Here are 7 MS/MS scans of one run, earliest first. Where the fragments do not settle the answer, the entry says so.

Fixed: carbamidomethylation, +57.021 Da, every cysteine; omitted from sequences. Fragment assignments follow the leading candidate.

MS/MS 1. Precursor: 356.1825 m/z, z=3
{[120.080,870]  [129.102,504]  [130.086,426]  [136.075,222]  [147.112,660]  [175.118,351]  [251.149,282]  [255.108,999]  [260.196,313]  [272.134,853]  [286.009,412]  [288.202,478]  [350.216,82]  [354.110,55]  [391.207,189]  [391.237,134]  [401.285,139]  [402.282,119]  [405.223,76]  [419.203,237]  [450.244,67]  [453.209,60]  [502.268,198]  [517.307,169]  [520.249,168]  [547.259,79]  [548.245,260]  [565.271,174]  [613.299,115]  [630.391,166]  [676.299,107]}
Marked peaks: y1 at 147.11; y2 at 260.20; y3 at 391.24; b2 at 272.13; b3 at 419.20; b4 at 548.25; b5 at 676.30; y1-H2O at 129.10; y1-NH3 at 130.09; y4-NH3 at 502.27; b2-NH3 at 255.11; a3 at 391.21; a4 at 520.25; Imm-F at 120.08
Possible sequences:
1. DRFEQMLK (0.99)
Monoisotopic mass: 1065.5277 Da | Precursor mass error: -1.9 ppm | Share of listed intensity explained: 66% | Protein: Fatty acid synthase (MSMEI_4637, I7GCU8) | Position in protein: 781-788

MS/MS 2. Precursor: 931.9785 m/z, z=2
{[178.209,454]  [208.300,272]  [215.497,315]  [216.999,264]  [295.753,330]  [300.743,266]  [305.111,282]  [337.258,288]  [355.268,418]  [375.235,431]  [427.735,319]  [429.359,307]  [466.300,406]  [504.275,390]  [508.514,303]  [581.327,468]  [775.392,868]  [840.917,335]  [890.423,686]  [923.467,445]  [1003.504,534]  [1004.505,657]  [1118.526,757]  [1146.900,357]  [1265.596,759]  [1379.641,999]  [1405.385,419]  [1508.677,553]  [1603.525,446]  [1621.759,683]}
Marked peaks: y3 at 375.24; y4 at 504.28; y7 at 775.39; y8 at 890.42; y9 at 1003.50; y10 at 1118.53; y11 at 1265.60; y12 at 1379.64; y13 at 1508.68; y14 at 1621.76; b3 at 355.27; b3-H2O at 337.26; b4-H2O at 466.30; b5-NH3 at 581.33; precursor-NH3^2+ at 923.47; y9 isotope at 1004.51
Possible sequences:
1. KLIENFDIDAEAESLR (0.99)
Monoisotopic mass: 1861.9422 Da | Precursor mass error: +0.2 ppm | Share of listed intensity explained: 67% | Protein: DNA-directed RNA polymerase subunit beta' (rpoC, A0QS66) | Position in protein: 263-278

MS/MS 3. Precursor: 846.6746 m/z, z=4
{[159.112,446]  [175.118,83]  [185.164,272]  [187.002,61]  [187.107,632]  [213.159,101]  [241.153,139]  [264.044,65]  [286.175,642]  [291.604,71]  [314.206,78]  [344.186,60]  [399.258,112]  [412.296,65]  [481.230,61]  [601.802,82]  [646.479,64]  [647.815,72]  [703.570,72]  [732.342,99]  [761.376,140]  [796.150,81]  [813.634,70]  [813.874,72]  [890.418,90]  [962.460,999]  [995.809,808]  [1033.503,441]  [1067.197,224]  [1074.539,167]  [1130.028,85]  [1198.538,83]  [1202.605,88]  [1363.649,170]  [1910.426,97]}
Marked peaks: y1 at 175.12; y6 at 761.38; y7 at 890.42; y8^2+ at 481.23; y9 at 1074.54; y10 at 1202.61; y10^2+ at 601.80; y12^2+ at 732.34; y13^2+ at 813.87; y18^2+ at 1130.03; y22^2+ at 1363.65; y25^3+ at 995.81; y26^3+ at 1033.50; b2 at 187.11; b3 at 286.18; b4 at 399.26; a2 at 159.11; VI-CO internal at 185.16; VI internal at 213.16; VIT internal at 314.21
Possible sequences:
1. SVVITGTPEQLSRFELYCTQIAEKEEAER (0.90)
Monoisotopic mass: 3382.6715 Da | Precursor mass error: -0.6 ppm | Share of listed intensity explained: 68% | Protein: Fatty acid synthase (MSMEI_4637, I7GCU8) | Position in protein: 245-273

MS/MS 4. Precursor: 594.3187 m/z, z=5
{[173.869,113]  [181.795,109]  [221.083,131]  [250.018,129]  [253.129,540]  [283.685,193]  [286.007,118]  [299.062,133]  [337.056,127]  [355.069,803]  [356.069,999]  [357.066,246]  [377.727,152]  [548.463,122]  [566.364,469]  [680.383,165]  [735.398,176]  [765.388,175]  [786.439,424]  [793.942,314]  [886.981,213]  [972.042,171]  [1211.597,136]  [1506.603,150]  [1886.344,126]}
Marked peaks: y11^2+ at 680.38; y14^2+ at 793.94; y15^2+ at 886.98; y17^2+ at 972.04; b8 at 765.39; b23-NH3^2+ at 1211.60
Possible sequences:
1. SHALAVGEPYGIWGGLSESERELLLKR (0.60)

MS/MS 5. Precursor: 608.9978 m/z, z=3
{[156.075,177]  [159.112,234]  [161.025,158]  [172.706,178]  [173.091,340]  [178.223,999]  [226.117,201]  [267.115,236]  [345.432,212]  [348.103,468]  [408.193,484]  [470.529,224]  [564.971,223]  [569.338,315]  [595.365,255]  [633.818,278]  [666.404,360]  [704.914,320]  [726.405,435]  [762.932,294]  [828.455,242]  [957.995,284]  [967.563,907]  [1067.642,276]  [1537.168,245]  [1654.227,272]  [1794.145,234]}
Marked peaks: y5 at 595.37; y6 at 666.40; y9 at 967.56; y11^2+ at 569.34; y14^2+ at 704.91; b2 at 173.09
Possible sequences:
1. TAEDTGLAVTTVAHLLGR (0.90)
Monoisotopic mass: 1823.9741 Da | Precursor mass error: -1.4 ppm | Share of listed intensity explained: 28%

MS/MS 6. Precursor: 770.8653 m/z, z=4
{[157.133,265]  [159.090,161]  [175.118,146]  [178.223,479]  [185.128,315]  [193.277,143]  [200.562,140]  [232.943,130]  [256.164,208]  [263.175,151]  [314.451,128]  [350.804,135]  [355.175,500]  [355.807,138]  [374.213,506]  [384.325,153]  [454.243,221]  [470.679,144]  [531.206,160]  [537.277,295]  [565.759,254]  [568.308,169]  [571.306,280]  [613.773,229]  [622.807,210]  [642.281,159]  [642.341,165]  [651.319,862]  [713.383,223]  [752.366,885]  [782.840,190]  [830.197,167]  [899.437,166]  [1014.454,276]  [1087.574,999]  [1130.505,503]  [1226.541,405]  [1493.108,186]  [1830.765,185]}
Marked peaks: y1 at 175.12; y3 at 374.21; y4 at 537.28; y5 at 651.32; y6 at 752.37; y8 at 1014.45; y10 at 1226.54; y10^2+ at 613.77; y11^2+ at 642.28; b2 at 185.13; b6 at 571.31; b7 at 642.34; b8 at 713.38; b10 at 899.44; b12 at 1130.51; y14-H2O^2+ at 782.84; a2 at 157.13; LAA internal at 256.16
Possible sequences:
1. ALESGLAAGECAIAALQNGGPDDFTNYAQR (0.90)
Monoisotopic mass: 3079.4305 Da | Precursor mass error: +0.5 ppm | Share of listed intensity explained: 55% | Protein: Geranylgeranyl reductase (MSMEI_0998, I7G7T9) | Position in protein: 308-337

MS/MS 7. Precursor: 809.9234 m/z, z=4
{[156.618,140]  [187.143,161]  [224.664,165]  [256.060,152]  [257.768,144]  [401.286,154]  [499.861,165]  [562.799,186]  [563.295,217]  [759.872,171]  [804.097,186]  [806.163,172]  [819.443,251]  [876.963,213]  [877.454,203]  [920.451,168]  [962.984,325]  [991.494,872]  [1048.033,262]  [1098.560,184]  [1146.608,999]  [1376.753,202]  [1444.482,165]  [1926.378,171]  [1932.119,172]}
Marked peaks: y10 at 1146.61; y14^2+ at 819.44; y15^2+ at 876.96; y17^2+ at 962.98; y18^2+ at 991.49; y19^2+ at 1048.03; y20^2+ at 1098.56; b11-H2O^2+ at 562.80; b11-NH3^2+ at 563.30
Possible sequences:
1. DSLQDKIAGLTLGGDDYVTKPFSLEEVVAR (0.60)

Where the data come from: Material from Mycolicibacterium smegmatis was analysed. Conditions of this sample: material: cells; genotype: CarD-FLAG; treatment: anhydrotetracycline induction; dose: 1 ng/mL anhydrotetracycline; time: exponential phase (6 h); medium: Middlebrook 7H9 with 0.2% glycerol and 0.05% Tween 80; extract: anti-FLAG immunoprecipitation eluate. The proteins had been digested by trypsin. Acquisition details: instrument Orbitrap Fusion Lumos, fragmentation HCD.